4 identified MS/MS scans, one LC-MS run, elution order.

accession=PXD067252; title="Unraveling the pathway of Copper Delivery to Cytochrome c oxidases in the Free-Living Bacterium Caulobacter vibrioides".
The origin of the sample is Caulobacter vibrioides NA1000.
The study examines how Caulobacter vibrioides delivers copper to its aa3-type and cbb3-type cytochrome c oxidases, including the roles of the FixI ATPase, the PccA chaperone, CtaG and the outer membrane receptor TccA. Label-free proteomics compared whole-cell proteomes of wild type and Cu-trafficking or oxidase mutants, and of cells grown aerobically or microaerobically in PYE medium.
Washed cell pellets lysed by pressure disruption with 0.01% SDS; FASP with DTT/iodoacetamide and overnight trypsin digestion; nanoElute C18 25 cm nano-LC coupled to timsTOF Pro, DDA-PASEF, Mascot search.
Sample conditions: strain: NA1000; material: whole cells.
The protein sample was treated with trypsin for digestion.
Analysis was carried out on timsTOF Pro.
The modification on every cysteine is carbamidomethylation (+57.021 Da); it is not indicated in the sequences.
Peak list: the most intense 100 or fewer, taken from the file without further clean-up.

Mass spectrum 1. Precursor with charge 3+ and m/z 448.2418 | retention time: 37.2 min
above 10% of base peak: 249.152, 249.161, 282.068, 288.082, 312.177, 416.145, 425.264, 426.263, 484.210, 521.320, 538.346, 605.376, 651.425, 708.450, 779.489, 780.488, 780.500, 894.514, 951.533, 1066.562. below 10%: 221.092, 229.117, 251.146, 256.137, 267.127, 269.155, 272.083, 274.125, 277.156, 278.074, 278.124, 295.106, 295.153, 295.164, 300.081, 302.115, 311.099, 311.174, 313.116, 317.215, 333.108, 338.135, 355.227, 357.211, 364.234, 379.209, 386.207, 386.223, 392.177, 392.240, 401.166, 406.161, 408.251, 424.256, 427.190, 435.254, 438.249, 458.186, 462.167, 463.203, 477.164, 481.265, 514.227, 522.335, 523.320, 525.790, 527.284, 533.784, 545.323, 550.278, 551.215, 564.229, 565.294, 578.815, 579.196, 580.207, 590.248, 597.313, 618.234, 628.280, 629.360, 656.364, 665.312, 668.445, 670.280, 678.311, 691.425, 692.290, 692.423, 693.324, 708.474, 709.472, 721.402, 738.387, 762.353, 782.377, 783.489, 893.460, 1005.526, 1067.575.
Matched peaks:
312.177: y2 +HR
425.264: y3 +L
538.346: y4 +L
651.425: y5 +I
708.450: y6 +G
779.489: y7 +A
894.514: y8 +D
951.533: y9 +G
1066.562: y10 +D
533.784: y10^2
277.156: b2 +YI
392.177: b3 +D
564.229: b5 +GD
692.290: b7 +AG
295.153: y2-17
521.320: y4-17
691.425: y6-17
249.161: a2
229.117: int(ID)
288.082: int(DGD)
364.234: int(LLH)
401.166: int(IDGD)
692.423: y6-17 iso1
Candidate: YIDGDAGILLHR [very strong]

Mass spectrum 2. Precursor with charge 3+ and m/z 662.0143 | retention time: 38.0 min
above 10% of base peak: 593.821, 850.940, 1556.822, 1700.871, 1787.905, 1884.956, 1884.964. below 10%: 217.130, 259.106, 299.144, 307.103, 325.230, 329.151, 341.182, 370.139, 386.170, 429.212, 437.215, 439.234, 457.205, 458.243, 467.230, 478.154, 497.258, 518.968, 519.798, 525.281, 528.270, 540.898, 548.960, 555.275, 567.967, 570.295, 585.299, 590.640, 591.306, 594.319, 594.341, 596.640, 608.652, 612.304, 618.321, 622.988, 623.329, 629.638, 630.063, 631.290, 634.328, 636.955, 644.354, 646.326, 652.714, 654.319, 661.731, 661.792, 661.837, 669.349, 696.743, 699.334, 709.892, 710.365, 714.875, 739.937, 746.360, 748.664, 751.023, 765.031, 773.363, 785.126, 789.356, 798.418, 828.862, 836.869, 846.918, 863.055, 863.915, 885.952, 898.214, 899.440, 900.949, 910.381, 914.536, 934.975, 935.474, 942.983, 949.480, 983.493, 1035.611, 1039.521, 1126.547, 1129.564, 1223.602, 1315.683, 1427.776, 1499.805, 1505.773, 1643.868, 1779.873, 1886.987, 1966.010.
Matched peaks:
593.821: y11^2
1315.683: y12 +E
1499.805: y14 +AI
1556.822: y15 +G
1700.871: y17 +GS
850.940: y17^2
1787.905: y18 +S
596.640: y18^3
1884.956: y19 +P
942.983: y19^2
341.182: b4
710.365: b15^2
644.354: y6-18
467.230: b6-18
386.170: int(PSGSG)
457.205: int(PSGSGA)
525.281: int(PGRVD)
594.319: y11^2 iso1
Candidate: VPSGSGAIEPGRVDPFVSGR [very strong]

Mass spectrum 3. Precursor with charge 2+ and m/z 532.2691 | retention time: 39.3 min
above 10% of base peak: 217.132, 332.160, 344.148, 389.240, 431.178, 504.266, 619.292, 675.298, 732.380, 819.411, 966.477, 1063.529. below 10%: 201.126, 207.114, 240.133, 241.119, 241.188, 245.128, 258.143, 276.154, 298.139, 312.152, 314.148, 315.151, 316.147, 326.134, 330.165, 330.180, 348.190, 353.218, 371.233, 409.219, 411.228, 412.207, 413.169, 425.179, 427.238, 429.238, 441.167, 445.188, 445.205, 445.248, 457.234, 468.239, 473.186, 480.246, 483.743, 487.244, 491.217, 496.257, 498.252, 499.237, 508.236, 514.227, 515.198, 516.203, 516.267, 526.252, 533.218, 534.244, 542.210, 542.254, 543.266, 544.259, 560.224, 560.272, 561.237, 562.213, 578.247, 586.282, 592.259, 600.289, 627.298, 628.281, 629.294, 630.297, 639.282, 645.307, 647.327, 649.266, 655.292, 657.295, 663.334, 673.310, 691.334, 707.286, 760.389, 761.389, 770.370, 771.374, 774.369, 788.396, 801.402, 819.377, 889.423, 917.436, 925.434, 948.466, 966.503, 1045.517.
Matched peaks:
276.154: y2 +EK
389.240: y3 +L
504.266: y4 +D
619.292: y5 +D
732.380: y6 +L
819.411: y7 +S
966.477: y8 +F
483.743: y8^2
245.128: b2 +PF
332.160: b3 +S
445.248: b4 +L
560.272: b5 +D
675.298: b6 +D
917.436: b8 +LE
258.143: y2-18
371.233: y3-18
487.244: y4-17
801.402: y7-18
948.466: y8-18
314.148: b3-18
427.238: b4-18
542.254: b5-18
657.295: b6-18
770.370: b7-18
217.132: a2
1063.529: precursor
201.126: int(SL)
330.180: int(FSL-18)
344.148: int(LDD)
348.190: int(FSL)
431.178: int(SLDD)
473.186: int(DDLE)
771.374: b7-18 iso1
Candidate: PFSLDDLEK [very strong]

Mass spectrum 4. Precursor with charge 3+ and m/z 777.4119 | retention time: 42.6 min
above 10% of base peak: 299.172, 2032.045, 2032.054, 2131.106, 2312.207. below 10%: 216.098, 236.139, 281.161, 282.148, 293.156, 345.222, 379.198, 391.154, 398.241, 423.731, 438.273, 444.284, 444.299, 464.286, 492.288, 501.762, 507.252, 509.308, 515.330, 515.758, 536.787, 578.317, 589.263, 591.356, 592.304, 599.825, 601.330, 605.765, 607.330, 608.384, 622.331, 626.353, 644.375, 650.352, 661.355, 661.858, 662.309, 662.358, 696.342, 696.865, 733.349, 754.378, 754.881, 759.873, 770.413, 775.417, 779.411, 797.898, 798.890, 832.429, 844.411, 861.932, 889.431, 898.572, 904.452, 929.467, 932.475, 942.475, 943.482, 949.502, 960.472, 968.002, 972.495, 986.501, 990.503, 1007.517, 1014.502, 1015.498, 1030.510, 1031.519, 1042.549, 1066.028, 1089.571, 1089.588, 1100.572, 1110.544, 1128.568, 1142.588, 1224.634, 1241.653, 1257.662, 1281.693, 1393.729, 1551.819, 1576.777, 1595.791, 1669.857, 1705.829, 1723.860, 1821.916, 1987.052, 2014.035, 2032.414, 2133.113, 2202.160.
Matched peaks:
345.222: y3 +VAR
444.299: y4 +V
515.330: y5 +A
644.375: y6 +E
775.417: y7 +M
832.429: y8 +G
990.503: y10 +GT
1089.571: y11 +V
650.352: y13^2 +PL
754.378: y15^2 +D[+21.9819]A
797.898: y16^2 +S
861.932: y17^2 +Q
1821.916: y18 +V
968.002: y19^2 +L
2032.054: y20 +P
2131.106: y21 +V
2202.160: y22 +A
299.172: b3 +QAV
509.308: b5 +PL
608.384: b6 +V
960.472: b9 +QSD[+21.9819]
1031.519: b10 +A
1128.568: b11 +P
1241.653: b12 +L
626.353: y6-18
972.495: y10-18
1281.693: y13-18
1576.777: y16-18
1705.829: y17-17
2014.035: y20-18
1007.517: y20-18^2
281.161: b3-18
282.148: b3-17
379.198: b4-17
492.288: b5-17
591.356: b6-17
942.475: b9-18
1014.502: b10-17
1110.544: b11-18
1224.634: b12-17
1100.572: a11
216.098: int(QS)
438.273: int(PLVQ)
662.309: int(PLVQSD[+21.9819])
943.482: b9-18 iso1
1015.498: b10-17 iso1
Candidate: QAVPLVQSDAPLVGTGMEAVVAR with a sodium ion in place of a proton (+21.982 Da); the site is not settled [strong]